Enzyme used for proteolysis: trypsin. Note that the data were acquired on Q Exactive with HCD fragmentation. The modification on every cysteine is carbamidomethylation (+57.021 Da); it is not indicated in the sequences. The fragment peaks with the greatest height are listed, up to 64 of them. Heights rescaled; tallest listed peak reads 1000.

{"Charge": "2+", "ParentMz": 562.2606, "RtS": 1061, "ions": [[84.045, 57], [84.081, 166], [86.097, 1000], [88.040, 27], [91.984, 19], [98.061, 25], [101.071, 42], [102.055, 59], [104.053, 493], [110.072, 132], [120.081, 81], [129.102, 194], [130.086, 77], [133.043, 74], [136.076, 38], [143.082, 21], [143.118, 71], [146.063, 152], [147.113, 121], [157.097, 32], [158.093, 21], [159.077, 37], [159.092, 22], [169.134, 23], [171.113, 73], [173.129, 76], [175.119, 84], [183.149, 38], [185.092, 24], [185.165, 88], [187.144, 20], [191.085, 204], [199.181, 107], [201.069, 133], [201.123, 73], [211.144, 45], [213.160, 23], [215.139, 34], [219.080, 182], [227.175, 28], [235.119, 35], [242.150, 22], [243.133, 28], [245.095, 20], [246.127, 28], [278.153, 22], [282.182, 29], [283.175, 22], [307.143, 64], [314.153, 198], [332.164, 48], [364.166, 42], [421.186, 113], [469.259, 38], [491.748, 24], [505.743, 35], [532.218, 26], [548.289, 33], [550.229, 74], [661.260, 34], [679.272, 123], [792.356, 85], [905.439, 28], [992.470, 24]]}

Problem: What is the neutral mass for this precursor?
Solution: A neutral mass of 1122.507 Da follows from (m/z − 1.00728) × 2.

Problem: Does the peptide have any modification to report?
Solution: The answer is no.

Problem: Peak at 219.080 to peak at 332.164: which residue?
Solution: Gap: 113.084 | Match: leucine or isoleucine (L/I) | Residue mass: 113.084

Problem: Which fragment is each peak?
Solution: 147.113 y1 +K, 307.143 y2 +C, 364.166 y3 +G, 421.186 y4 +G, 550.229 y5 +E, 679.272 y6 +E, 792.356 y7 +I, 905.439 y8 +L, 992.470 y9 +S, 219.080 b2 +MS, 332.164 b3 +L, 129.102 y1-H2O, 130.086 y1-NH3, 532.218 y5-H2O, 661.260 y6-H2O, 201.069 b2-H2O, 314.153 b3-H2O, 191.085 a2, 173.129 int. SL-CO, 199.181 int. LI-CO, 201.123 int. SL, 215.139 int. IE-CO, 227.175 int. LI, 243.133 int. IE, 84.045 imm. E-H2O, 84.081 imm. K-NH3, 86.097 imm. L/I, 102.055 imm. E, 104.053 imm. M, 133.043 imm. C(cam)

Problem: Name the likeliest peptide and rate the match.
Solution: MSLIEEGGCK (99%)

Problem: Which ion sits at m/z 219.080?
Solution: The ion at m/z 219.080 is b2, corresponding to the first 2 residues (MS), charge 1+.

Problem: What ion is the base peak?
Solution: The signal at m/z 86.097 is annotated imm. L/I: the immonium ion of leucine or isoleucine.

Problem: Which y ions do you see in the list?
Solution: y1, y2, y3, y4, y5, y6, y7, y8 and y9.